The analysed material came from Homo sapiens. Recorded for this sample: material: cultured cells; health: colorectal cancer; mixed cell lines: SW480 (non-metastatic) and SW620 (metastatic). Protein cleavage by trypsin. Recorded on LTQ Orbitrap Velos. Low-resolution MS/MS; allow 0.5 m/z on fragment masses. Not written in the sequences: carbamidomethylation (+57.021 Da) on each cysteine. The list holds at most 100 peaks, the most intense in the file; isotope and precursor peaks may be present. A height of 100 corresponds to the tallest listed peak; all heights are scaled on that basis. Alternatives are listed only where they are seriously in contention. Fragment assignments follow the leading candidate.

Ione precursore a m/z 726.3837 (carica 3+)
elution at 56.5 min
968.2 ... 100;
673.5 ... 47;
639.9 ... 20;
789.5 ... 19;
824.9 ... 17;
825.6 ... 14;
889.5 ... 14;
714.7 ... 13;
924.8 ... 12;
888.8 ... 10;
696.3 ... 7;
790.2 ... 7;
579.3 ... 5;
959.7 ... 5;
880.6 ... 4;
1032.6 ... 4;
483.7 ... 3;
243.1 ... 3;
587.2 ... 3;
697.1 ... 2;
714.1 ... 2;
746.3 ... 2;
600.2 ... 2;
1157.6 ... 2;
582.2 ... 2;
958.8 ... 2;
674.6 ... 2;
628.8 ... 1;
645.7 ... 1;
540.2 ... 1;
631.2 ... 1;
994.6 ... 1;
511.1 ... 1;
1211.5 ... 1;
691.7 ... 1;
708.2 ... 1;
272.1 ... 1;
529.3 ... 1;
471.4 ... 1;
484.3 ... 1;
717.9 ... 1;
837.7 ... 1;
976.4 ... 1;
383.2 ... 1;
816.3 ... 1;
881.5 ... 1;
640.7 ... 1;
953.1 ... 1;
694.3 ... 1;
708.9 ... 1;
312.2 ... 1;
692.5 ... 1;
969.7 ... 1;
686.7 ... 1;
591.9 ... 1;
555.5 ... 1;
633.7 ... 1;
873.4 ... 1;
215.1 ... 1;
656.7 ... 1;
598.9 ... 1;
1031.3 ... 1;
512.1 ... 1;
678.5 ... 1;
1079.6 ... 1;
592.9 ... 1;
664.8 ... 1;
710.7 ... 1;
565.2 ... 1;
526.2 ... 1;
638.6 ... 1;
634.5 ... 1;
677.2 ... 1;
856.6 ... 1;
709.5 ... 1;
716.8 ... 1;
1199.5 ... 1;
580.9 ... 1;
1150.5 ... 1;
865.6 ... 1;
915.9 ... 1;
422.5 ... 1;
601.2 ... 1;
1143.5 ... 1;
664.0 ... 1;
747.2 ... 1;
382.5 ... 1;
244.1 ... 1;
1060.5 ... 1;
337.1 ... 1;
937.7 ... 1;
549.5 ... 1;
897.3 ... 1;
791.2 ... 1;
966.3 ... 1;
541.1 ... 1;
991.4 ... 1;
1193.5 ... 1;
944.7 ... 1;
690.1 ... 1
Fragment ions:
483.7 y8^2+
639.9 y11^2+ +QAL
696.3 y12^2+ +L
746.3 y13^2+ +V
789.5 y14^2+ +S
824.9 y15^2+ +A
888.8 y16^2+ +Q
924.8 y17^2+ +A
968.2 y18^2+ +S
1032.6 y19^2+ +E
243.1 b2 +LE
Assignment: LESAQASVLQALTEHQAQPR, probability 0.99
Cleavages seen: 10 of 19
Protein match: Fibrinogen C domain-containing protein 1 (FIBCD1, Q8N539)
Location: 108-127
Observed mass: 2176.129 Da
Stretches of unproven order: Q10-L12, T13-R20